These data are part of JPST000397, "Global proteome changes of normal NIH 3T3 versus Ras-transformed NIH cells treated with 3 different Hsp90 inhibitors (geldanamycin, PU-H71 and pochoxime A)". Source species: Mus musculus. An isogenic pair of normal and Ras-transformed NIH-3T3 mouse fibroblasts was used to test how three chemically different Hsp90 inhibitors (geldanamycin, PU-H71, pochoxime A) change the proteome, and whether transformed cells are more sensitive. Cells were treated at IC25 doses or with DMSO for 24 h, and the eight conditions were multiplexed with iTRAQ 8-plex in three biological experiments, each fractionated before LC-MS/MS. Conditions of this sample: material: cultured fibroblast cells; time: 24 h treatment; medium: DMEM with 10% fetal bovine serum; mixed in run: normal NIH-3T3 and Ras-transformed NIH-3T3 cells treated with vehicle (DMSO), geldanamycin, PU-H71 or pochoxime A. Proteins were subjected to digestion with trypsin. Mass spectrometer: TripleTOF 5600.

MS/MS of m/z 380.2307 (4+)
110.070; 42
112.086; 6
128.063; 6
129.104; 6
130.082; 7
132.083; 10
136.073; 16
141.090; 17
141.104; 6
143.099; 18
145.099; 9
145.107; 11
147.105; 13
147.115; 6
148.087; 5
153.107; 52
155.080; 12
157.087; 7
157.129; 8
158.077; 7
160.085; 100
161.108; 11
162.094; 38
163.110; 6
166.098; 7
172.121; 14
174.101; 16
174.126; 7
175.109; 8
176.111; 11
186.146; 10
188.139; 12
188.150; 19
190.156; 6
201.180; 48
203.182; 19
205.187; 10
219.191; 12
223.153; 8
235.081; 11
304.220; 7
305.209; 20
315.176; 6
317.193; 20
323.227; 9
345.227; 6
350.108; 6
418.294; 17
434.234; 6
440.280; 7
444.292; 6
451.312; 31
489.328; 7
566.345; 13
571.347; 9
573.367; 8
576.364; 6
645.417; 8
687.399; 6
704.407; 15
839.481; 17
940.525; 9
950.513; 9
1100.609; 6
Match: [+304.2054]-IAIVNHDK[+304.2054]
Confidence in the match: 90%
Modifications: an iTRAQ 8-plex tag on the N-terminus and an iTRAQ 8-plex tag on K8 | Mass error: -16.4 ppm | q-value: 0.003 | Species: Mus musculus
Assignments:
451.31,y1
566.35,y2
418.29,b1
489.33,b2
110.07,Imm-H